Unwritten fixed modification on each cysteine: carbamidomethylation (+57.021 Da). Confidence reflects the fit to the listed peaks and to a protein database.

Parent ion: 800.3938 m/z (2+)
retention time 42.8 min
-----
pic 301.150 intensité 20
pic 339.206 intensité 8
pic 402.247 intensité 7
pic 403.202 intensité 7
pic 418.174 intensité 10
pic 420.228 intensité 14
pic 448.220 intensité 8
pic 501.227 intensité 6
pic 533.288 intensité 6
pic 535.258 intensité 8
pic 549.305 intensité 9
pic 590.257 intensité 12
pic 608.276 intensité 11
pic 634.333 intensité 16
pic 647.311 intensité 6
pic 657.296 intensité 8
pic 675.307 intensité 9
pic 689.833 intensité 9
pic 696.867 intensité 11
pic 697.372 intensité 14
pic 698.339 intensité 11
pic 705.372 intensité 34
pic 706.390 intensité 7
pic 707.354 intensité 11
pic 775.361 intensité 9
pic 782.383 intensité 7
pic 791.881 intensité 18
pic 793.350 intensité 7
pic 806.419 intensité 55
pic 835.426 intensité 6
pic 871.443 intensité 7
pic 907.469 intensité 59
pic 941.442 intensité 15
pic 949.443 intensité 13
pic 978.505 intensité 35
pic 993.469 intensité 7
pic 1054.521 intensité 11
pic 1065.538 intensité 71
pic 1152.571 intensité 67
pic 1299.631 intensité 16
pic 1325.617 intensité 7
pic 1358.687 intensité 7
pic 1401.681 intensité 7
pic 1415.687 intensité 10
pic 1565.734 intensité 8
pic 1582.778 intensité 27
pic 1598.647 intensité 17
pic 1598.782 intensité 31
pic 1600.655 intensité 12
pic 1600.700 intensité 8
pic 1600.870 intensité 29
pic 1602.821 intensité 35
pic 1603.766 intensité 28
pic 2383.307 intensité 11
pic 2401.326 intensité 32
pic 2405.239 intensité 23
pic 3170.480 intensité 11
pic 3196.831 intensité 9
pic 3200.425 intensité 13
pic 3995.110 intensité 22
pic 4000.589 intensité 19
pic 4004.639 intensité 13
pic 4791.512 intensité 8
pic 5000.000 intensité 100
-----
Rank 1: SVNFSSATTATMVQR
Estimated probability: 0.99
Could also be: none
Modifications: none
Theoretical neutral mass: 1598.7723 Da
Backbone bonds with an ion: 10 of 14
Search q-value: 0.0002
Measured neutral mass: 1598.773 Da
Order taken from the database: S1-N3, V13-R15
Interpreted peaks: {"y3": 402.247, "y4": 533.288, "y5": 634.333, "y6": 705.372, "y7": 806.419, "y8": 907.469, "y9": 978.505, "y10": 1065.538, "y11": 1152.571, "y12": 1299.631, "b3": 301.150, "b4": 448.220, "y13-H2O++": 698.339, "b7-H2O": 675.307, "a4": 420.228, "precursor-NH3++": 791.881, "int(ATMV)": 403.202}

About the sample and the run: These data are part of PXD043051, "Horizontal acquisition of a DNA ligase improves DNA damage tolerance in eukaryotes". The sample was obtained from Adineta vaga. Sample details: material: whole animal soluble protein extract. The digestion used trypsin. The mass spectrometer was timsTOF Pro.